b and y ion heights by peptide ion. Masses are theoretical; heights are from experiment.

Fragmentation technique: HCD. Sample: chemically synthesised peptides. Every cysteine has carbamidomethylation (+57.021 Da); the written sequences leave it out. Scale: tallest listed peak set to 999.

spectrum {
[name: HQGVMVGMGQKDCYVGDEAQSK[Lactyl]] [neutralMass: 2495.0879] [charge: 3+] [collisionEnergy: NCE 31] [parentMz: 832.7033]
m/e,Abund,label
110.0706,636,y1++
162.0768,31,b3++
219.1339,571,y1
253.1345,12,y4++
266.1248,142,b2
306.1660,999,y2
326.6654,48,b6++
422.2146,257,b4
434.2245,229,y3
505.2617,271,y4
553.2551,175,b5
577.2839,27,b11++
634.7974,12,b12++
652.3235,433,b6
714.8127,112,b13++
806.3527,154,y7
840.3855,360,b8
897.4070,28,b9
905.4211,380,y8
931.9028,98,b17++
1025.4656,202,b10
1068.4844,64,y9
1153.5605,31,b11
1747.7712,128,b16
1844.7789,9,y16
}

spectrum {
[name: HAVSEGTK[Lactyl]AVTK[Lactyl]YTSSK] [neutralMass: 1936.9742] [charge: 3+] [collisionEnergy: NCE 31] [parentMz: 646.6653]
m/e,Abund,label
147.1128,299,y1
209.1033,181,b2
234.1448,136,y2
293.1476,35,y5++
308.1717,166,b3
321.1768,119,y3
393.2056,40,y6++
422.2245,157,y4
441.7194,40,b8++
443.7295,254,y7++
477.2380,166,b9++
524.2463,237,b5
581.2678,64,b6
585.2878,288,y5
628.8403,105,y10++
679.3641,95,y11++
785.4039,290,y6
882.4316,90,b8
886.4517,999,y7
953.4687,301,b9
985.5201,704,y8
1052.5371,16,b10
1056.5571,383,y9
1153.5848,12,b11
}

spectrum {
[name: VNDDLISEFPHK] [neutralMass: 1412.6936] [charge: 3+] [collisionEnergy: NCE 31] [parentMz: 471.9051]
m/e,Abund,label
147.1128,895,y1
191.1159,35,y3++
214.1186,130,b2
264.6501,9,y4++
284.1717,127,y2
329.1456,137,b3
372.6874,12,y6++
381.2245,610,y3
429.2294,48,y7++
444.1725,202,b4
485.7715,92,y8++
528.2929,242,y4
543.2849,15,y9++
600.7984,41,y10++
657.3355,134,y5
657.8199,53,y11++
744.3675,999,y6
857.4516,415,y7
970.5356,85,y8
1085.5626,17,y9
1200.5895,40,y10
}

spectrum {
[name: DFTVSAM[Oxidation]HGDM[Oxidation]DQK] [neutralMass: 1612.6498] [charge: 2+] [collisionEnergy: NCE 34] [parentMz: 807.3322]
m/e,Abund,label
147.1128,200,y1
263.1026,999,b2
275.1714,420,y2
364.1503,954,b3
390.1983,112,y3
463.2187,123,b4
497.1919,66,y8++
537.2337,234,y4
576.2264,182,y10++
621.2878,60,b6
625.7606,116,y11++
652.2607,78,y5
676.2845,124,y12++
709.2821,481,y6
846.3411,396,y7
993.3765,139,y8
1064.4136,132,y9
1077.4305,144,b10
1151.4456,389,y10
1250.5140,86,y11
}

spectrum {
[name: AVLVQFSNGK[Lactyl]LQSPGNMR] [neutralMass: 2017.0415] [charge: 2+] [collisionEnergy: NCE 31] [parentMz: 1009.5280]
m/e,Abund,label
171.1128,460,b2
175.1190,441,y1
284.1969,999,b3
306.1594,41,y2
383.2653,270,b4
420.2024,35,y3
477.2238,111,y4
511.3239,167,b5
574.2766,818,y5
580.2980,52,y10++
658.3923,104,b6
661.3086,624,y6
745.4243,13,b7
789.3672,436,y7
818.3990,41,y14++
859.4672,22,b8
867.9332,21,y15++
902.4512,327,y8
916.4887,62,b9
1102.5674,66,y9
1116.6047,10,b10
1159.5889,275,y10
1273.6317,192,y11
1357.7474,34,b12
1360.6638,324,y12
1507.7322,417,y13
1635.7908,141,y14
1734.8591,62,y15
}

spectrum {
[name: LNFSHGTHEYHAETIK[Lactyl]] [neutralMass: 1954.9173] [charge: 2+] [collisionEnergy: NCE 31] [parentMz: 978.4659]
m/e,Abund,label
110.0706,539,H immonium
219.1339,999,y1
228.1343,401,b2
332.2180,500,y2
375.2027,152,b3
433.2657,135,y3
462.2347,75,b4
512.2358,6,b9++
562.3083,86,y4
593.7675,67,b10++
599.2936,144,b5
600.2882,13,y9++
633.3454,78,y5
656.3151,85,b6
662.2969,340,b11++
679.3228,20,y11++
697.8154,282,b12++
747.8522,91,y12++
757.3628,70,b7
762.3367,347,b13++
770.4043,294,y6
812.8606,349,b14++
869.4026,62,b15++
894.4217,96,b8
921.9239,96,y15++
933.4677,79,y7
1023.4643,62,b9
1186.5276,144,b10
1199.5691,110,y9
1300.6168,10,y10
1323.5865,77,b11
1357.6383,104,y11
1394.6237,66,b12
1523.6663,131,b13
1624.7139,69,b14
1728.7976,25,y14
}

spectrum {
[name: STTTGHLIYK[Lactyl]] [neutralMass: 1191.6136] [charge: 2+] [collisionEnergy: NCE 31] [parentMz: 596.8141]
m/e,Abund,label
110.0706,714,H immonium
189.0870,221,b2
219.1339,999,y1
382.1973,772,y2
448.2038,20,b5
452.2504,14,y7++
495.2813,30,y3
553.2980,51,y9++
585.2627,181,b6
608.3654,16,y4
698.3468,374,b7
745.4243,9,y5
802.4457,90,y6
811.4308,274,b8
903.4935,44,y7
974.4942,31,b9
1004.5411,117,y8
}

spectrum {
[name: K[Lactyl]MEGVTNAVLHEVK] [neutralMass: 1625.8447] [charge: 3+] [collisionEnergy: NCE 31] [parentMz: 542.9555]
m/e,Abund,label
147.1128,999,y1
246.1812,310,y2
256.6450,21,y4++
313.1870,97,y5++
332.1638,155,b2
359.6756,38,b6++
362.7213,93,y6++
375.2238,406,y3
398.2398,186,y7++
452.2157,118,b8++
461.2065,59,b3
505.7851,313,y9++
512.2827,690,y4
518.2279,194,b4
583.8300,45,y11++
617.2963,343,b5
625.3668,825,y5
648.3513,297,y12++
691.3427,73,b12++
713.8716,183,y13++
718.3440,121,b6
724.4352,450,y6
795.4723,299,y7
832.3869,138,b7
903.4241,391,b8
909.5153,254,y8
1010.5629,237,y9
}

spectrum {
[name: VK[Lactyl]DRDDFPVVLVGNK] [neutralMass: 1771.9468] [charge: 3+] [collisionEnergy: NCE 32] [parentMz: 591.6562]
m/e,Abund,label
147.1128,214,y1
261.1557,163,y2
265.6685,69,y5++
300.1918,38,b2
318.1772,165,y3
401.1905,999,b6++
417.2456,170,y4
474.7247,27,b7++
523.2511,86,b8++
530.3297,340,y5
572.7853,178,b9++
629.3981,406,y6
728.4665,41,y7
801.3737,951,b6
825.5193,211,y8
948.4421,514,b7
972.5877,20,y9
1144.5634,39,b9
}

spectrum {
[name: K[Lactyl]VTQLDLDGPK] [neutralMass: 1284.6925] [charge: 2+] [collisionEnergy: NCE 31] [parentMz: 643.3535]
m/e,Abund,label
147.1128,37,y1
244.1656,50,y2
300.1918,292,b2
301.1870,414,y3
322.6661,4,y6++
379.2082,18,y7++
401.2395,125,b3
416.2140,100,y4
493.7613,2,y9++
529.2980,121,y5
543.2955,13,y10++
642.3821,36,b5
644.3250,201,y6
757.4091,266,y7
870.4931,1,b7
885.4677,126,y8
985.5201,6,b8
986.5153,999,y9
1042.5415,1,b9
1085.5837,116,y10
1139.5942,1,b10
}

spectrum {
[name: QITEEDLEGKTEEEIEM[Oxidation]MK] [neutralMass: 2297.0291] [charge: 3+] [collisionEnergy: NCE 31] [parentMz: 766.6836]
m/e,Abund,label
147.1128,999,y1
242.1499,496,b2
278.1533,328,y2
343.1976,389,b3
425.1887,328,y3
472.2402,191,b4
554.2313,250,y4
601.2828,52,b5
642.2965,193,y10++
667.3154,105,y5
670.8073,412,y11++
735.3286,456,y12++
791.8706,49,y13++
796.3579,291,y6
872.9098,135,b15++
913.9053,232,y15++
925.4005,354,y7
937.4311,16,b16++
978.4266,81,y16++
1015.4578,145,b9
1028.9504,573,y17++
1054.4431,250,y8
1155.4908,251,y9
1283.5858,108,y10
1340.6072,112,y11
1469.6498,22,y12
1582.7339,40,y13
}

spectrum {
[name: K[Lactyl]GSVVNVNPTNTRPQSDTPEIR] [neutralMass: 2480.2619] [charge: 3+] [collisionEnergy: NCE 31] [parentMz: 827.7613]
m/e,Abund,label
175.1190,456,y1
258.1448,535,b2
288.2030,321,y2
308.1767,7,y5++
345.1768,426,b3
409.2061,47,y7++
444.2453,239,b4
514.2984,88,y4
521.7618,98,y9++
543.3137,60,b5
615.3461,320,y5
657.3566,75,b6
707.3577,132,y12++
720.3837,7,b13++
730.3730,34,y6
756.4250,123,b7
806.4079,752,y14++
863.4294,873,y15++
870.4680,32,b8
912.9636,397,y16++
945.4636,25,y8
967.5207,24,b9
969.9850,999,y17++
1019.5192,943,y18++
1033.0190,5,b19++
1042.5164,131,y9
1069.0535,180,y19++
1112.5695,326,y20++
1141.0802,335,y21++
1198.6174,13,y10
1299.6652,7,y11
1611.8085,9,y14
}

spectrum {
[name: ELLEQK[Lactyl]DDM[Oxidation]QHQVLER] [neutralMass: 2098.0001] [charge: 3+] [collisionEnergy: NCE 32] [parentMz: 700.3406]
m/e,Abund,label
175.1190,444,y1
209.1264,9,y3++
243.1339,999,b2
304.1616,139,y2
322.6899,4,y5++
356.2180,117,b3
391.2194,74,y6++
417.2456,318,y3
485.2606,71,b4
516.3140,175,y4
522.2482,5,b8++
528.7664,79,y8++
643.7933,358,y10++
644.3726,129,y5
743.8514,395,y11++
781.4315,202,y6
807.8807,268,y12++
872.4020,251,y13++
909.4901,47,y7
928.9440,345,y14++
962.9515,38,b15++
985.4860,34,y15++
1043.4891,11,b8
1056.5255,134,y8
1286.5793,73,y10
}

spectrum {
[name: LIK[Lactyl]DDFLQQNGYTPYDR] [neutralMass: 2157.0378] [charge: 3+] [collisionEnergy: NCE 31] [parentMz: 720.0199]
m/e,Abund,label
175.1190,753,y1
227.1754,171,b2
275.6346,195,y4++
290.1459,77,y2
326.1585,91,y5++
329.1763,8,b5++
427.2915,222,b3
436.2009,42,y7++
453.2092,175,y3
542.3184,100,b4
550.2620,999,y4
644.3326,12,b10++
651.3097,513,y5
657.3454,302,b5
751.3572,15,y12++
754.3750,14,b12++
804.4138,488,b6
814.3730,250,y6
853.4252,21,b14++
866.3841,8,y14++
871.3945,518,y7
917.4979,168,b7
934.9569,8,b15++
966.4421,14,y15++
985.4374,457,y8
992.4703,45,b16++
1045.5564,43,b8
1113.4960,205,y9
1507.7427,9,b12
}